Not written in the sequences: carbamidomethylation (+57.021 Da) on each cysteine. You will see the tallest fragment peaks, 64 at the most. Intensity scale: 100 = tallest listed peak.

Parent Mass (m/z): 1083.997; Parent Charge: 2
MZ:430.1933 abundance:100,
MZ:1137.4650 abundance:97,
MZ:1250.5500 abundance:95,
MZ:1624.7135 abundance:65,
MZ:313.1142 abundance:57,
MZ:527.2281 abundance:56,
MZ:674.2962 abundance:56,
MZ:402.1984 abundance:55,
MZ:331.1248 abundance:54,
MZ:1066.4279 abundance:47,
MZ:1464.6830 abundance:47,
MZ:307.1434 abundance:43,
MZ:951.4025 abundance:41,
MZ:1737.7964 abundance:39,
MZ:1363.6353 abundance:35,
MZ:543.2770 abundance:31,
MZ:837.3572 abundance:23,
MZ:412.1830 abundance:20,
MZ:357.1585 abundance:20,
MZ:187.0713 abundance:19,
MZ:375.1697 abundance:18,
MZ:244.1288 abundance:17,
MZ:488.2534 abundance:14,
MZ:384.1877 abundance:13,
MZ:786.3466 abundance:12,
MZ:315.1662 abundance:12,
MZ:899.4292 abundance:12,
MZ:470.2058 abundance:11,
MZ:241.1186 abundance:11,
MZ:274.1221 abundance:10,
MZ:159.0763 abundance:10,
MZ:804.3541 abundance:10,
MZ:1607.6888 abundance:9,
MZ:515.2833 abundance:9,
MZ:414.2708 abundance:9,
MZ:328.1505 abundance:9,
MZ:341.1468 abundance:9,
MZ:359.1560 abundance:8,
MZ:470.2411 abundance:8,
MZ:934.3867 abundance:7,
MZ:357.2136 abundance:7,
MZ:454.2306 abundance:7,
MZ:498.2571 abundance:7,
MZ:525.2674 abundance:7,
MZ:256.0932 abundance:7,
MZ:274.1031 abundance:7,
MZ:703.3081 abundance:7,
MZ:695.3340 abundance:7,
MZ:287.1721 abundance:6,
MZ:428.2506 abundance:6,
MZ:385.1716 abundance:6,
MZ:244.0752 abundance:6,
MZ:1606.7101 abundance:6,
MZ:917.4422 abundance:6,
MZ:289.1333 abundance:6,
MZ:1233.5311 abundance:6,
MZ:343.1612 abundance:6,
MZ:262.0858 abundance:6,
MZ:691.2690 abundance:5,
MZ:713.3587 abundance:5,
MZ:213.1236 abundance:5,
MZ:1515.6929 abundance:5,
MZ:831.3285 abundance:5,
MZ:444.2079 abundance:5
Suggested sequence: DASGVICTIIADNYFGYCK
Certainty: secure
Also possible: nothing close
Mods: only the fixed ones | Formula: C95H143N23O31S2 | Bonds covered: 16 of 18 | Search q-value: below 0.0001 | Precursor neutral mass: 2165.979 Da
Peak assignments:
  159.0763 a2+
  187.0713 b2+
  244.0752 internal-CT-H2O
  244.1288 internal-SGV
  256.0932 b3-H2O+
  262.0858 internal-CT
  274.1031 b3+
  274.1221 internal-IC
  289.1333 y2-H2O+
  307.1434 y2+
  313.1142 b4-H2O+
  315.1662 internal-ASGV
  331.1248 b4+
  357.1585 internal-ICT-H2O
  357.2136 internal-SGVI
  375.1697 internal-ICT
  402.1984 a5+
  412.1830 b5-H2O+
  430.1933 b5+
  470.2058 y3+
  488.2534 internal-ICTI
  515.2833 a6+
  525.2674 b6-H2O+
  527.2281 y4+
  543.2770 b6+
  674.2962 y5+
  703.3081 b7+
  786.3466 b8-H2O+
  804.3541 b8+
  837.3572 y6+
  899.4292 b9-H2O+
  917.4422 b9+
  951.4025 y7+
  1066.4279 y8+
  1137.4650 y9+
  1233.5311 y10-NH3+
  1250.5500 y10+
  1363.6353 y11+
  1464.6830 y12+
  1606.7101 y13-H2O+
  1607.6888 y13-NH3+
  1624.7135 y13+
  1737.7964 y14+

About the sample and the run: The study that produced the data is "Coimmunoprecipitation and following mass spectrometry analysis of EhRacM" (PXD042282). Species of origin: Entamoeba histolytica HM-1:IMSS. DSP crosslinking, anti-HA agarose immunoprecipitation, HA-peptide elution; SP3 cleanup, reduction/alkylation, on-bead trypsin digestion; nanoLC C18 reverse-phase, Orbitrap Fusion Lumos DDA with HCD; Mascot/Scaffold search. Sample conditions: strain: HM-1:IMSS; material: trophozoites; genotype: HA-EhRacM overexpression; treatment: DSP crosslinking; medium: BIS medium; extract: anti-HA co-immunoprecipitation eluate. Digestion: trypsin. Instrument for these spectra: Orbitrap Fusion Lumos.